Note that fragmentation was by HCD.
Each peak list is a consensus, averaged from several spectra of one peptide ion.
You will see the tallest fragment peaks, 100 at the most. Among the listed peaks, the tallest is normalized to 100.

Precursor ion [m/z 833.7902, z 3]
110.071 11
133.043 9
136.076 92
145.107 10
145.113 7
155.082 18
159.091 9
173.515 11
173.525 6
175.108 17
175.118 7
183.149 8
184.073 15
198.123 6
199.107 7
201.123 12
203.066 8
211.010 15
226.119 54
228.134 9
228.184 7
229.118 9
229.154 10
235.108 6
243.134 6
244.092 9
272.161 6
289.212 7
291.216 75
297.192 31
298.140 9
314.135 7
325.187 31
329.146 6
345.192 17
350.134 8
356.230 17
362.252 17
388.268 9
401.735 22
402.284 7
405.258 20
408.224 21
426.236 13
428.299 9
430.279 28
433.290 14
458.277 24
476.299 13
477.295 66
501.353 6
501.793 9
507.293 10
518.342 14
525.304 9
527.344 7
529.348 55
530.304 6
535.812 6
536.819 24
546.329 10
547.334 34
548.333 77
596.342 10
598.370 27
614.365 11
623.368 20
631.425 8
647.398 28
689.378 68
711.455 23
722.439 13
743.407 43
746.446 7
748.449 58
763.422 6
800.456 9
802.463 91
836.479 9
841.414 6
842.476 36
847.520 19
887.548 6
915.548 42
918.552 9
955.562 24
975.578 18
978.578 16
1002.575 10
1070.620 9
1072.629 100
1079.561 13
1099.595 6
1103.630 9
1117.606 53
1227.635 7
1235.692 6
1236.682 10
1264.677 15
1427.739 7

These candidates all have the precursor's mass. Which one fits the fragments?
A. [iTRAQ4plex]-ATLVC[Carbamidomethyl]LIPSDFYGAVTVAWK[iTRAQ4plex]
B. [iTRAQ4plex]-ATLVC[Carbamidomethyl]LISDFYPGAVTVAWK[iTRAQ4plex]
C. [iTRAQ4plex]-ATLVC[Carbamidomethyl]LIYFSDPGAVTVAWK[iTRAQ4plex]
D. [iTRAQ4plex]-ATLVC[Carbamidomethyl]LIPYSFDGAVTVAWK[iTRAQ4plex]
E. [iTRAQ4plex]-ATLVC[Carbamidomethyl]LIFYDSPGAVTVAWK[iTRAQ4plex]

Candidate B. Ion types: b and y; matched: 14 for A, 20 for B, 16 for C, 13 for D and 16 for E.

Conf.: confident, 99%
Annotated peaks:
y9: 1072.629
imm Y: 136.076
b6: 802.463
y3: 548.333
y1: 291.216
b5: 689.378
y2: 477.295
y5: 748.449
b4: 529.348
int(PGA): 226.119
b9: 1117.606
b7: 915.548
int(PGAV): 325.187
b3: 430.279
y4: 647.398
y9(2+): 536.819
y6: 847.520
y8: 975.578
int(PG): 155.082
b10: 1264.677
int(PGAVT): 426.236
int(IS): 201.123
b8: 1002.575
intact tag: 145.107
a10: 1236.682
y7: 918.552
int(GAV): 228.134
int(PGAVTV): 525.304
imm C(cam): 133.043
imm W: 159.091
int(SDF): 350.134
int(SD): 203.066
a3: 402.284
b11: 1427.739
y10: 1235.692
int(AVT): 272.161
a7: 887.548
a4: 501.353
b9-H2O: 1099.595